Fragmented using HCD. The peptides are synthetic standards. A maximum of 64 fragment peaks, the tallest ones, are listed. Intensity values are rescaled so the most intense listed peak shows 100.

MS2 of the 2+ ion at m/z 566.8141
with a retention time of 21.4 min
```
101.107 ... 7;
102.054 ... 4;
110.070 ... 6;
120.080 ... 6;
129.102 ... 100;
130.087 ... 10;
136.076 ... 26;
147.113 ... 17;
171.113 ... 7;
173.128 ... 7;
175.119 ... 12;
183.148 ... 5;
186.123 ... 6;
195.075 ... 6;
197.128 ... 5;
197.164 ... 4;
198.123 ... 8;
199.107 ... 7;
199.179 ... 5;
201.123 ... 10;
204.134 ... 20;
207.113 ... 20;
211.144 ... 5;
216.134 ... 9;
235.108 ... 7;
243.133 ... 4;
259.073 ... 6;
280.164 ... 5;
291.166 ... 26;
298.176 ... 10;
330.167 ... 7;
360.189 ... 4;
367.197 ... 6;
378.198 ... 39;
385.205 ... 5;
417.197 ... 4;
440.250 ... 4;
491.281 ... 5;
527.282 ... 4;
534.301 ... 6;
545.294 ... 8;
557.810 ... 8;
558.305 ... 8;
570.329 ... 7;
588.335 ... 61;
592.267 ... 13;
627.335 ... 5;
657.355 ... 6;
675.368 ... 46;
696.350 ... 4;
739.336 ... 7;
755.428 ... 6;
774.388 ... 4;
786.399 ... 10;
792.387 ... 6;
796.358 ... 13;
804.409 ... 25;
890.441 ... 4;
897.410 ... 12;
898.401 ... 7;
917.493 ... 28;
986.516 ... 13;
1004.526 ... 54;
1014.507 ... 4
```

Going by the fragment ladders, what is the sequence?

Neutral precursor mass: 1131.614 Da, from m/z 566.8141 at charge 2+.

y series from the C-terminal end, starting value H2O + H+ (19.018):
y1 147.113: +128.095 = K
y2 204.134: +57.021 = G
y3 291.166: +87.032 = S
y4 378.198: +87.032 = S
y5 491.281: +113.083 = L/I
y6 588.335: +97.054 = P
y7 675.368: +87.033 = S
y8 804.409: +129.041 = E
y9 917.493: +113.084 = L/I
y10 1004.526: +87.033 = S
End of the y ladder to MH+: 128.09 = K

Starting from a proton (1.007), the b series reads from the N-terminus:
b2 216.134: +215.127 = perhaps K + S (order unknown)
b ion 545.294: +329.160 = an unassigned stretch
b ion 755.428: +210.134 = perhaps L/I + P (order unknown)
b ion 986.516: +231.088 = an unassigned stretch
Going from the last b ion to the whole peptide (MH+ minus water): 128.09 = K

The matched peptide reads KSLESPLSSGK and has a calculated mass of 1131.614 Da. The steps do not tell L from I, so the letters chosen there are not shown by the ladders.

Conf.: 0.99
Labelled peaks:
101.107	a1
102.054	immonium E
129.102	y1-18
130.087	y1-17
147.113	y1
173.128	int. SL-28
183.148	int. PL-28
186.123	y2-18
198.123	b2-18
199.107	b2-17
201.123	int. SL
204.134	y2
211.144	int. PL
216.134	b2
243.133	int. LE
280.164	int. SPL-18
291.166	y3
298.176	int. SPL
330.167	int. SLE
360.189	y4-18
378.198	y4
385.205	int. SPLS
417.197	int. SLES
440.250	b4-18
491.281	y5
527.282	b5-18
545.294	b5
557.810	p-18^2+
558.305	p-17^2+
570.329	y6-18
588.335	y6
657.355	y7-18
675.368	y7
755.428	b7
786.399	y8-18
804.409	y8
917.493	y9
986.516	b10
1004.526	y10